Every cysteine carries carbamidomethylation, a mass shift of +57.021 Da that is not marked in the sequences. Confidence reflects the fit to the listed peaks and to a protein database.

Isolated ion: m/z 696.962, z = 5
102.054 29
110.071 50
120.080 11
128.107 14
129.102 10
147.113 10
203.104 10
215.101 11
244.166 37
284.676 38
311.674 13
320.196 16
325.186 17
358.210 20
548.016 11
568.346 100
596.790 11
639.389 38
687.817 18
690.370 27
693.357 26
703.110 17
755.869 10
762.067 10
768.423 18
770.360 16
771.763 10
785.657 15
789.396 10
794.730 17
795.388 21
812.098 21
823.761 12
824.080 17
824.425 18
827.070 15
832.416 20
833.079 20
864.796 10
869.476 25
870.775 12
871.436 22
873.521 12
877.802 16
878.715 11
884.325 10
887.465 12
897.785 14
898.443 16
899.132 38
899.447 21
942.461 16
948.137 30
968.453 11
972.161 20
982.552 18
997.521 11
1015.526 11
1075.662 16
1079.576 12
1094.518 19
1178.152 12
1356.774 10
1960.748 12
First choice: (ac)-IWHHSFYNELRVAPEEHPTLLTEAPLNPK (high, 90%)
Calculated monoisotopic mass: 3479.7626 Da
Order not shown by the fragments: I1-F6, Y7-H17, P18-L20, P25-L26
Labelled peaks: 147.113 y1, 244.166 y2, 358.210 y3, 568.346 y5, 284.676 y5(2+), 639.389 y6, 320.196 y6(2+), 768.423 y7, 869.476 y8, 982.552 y9, 877.802 y23(3+), 1094.518 b17(2+), 871.436 b21(3+), 948.137 b23(3+), 129.102 y1-H2O, 128.107 a1, 693.357 parent-H2O(5+), 325.186 int. PLN, 102.054 imm. E, 110.071 imm. H, 120.080 imm. F

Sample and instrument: Sample origin: Homo sapiens. The digest was prepared with trypsin. For these spectra the fragmentation method was HCD.